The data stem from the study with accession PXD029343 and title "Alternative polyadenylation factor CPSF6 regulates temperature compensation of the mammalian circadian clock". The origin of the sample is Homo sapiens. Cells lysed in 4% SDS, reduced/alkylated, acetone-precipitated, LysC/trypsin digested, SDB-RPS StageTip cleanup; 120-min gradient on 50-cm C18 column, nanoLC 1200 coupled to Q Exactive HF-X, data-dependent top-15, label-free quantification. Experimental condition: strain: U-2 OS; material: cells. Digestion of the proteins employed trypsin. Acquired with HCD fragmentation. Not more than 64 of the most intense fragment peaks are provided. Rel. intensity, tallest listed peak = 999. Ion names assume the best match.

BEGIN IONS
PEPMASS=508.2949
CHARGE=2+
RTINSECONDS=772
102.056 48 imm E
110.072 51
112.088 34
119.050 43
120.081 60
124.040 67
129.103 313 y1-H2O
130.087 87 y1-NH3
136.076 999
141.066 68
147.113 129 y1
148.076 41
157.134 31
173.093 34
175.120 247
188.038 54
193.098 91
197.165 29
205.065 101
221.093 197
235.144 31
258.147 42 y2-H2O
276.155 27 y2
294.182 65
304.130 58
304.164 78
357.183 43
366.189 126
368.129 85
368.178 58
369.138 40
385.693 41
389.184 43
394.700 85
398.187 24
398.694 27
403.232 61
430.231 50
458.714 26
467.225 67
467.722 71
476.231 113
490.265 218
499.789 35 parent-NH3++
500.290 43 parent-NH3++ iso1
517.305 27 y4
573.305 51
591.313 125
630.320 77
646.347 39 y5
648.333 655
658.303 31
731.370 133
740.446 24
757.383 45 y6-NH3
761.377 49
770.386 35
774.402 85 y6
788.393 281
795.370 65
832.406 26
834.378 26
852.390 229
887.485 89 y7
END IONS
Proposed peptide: KLQEQLEK [0.90]
Mods: none
Molecular formula: C44H78N12O15
Theoretical neutral mass: 1014.5710 Da
Precursor error: +4.2 ppm
Intensity explained: 16%
Backbone bonds with an ion: 6 of 7
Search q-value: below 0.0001
Protein: Ribosome-binding protein 1 (RRBP1, Q9P2E9)
Location: 1390-1397
Organism: Homo sapiens
Observed mass: 1014.575 Da
Likely co-fragmented peptide: YGM[+15.9949]GTSVER [z=2] - 175.120 [y1] | 221.093 [b2] | 304.164 [y2] | 368.129 [b3] | 403.232 [y3] | 490.265 [y4] | 591.313 [y5] | 648.333 [y6] | 795.370 [y7] | 852.390 [y8]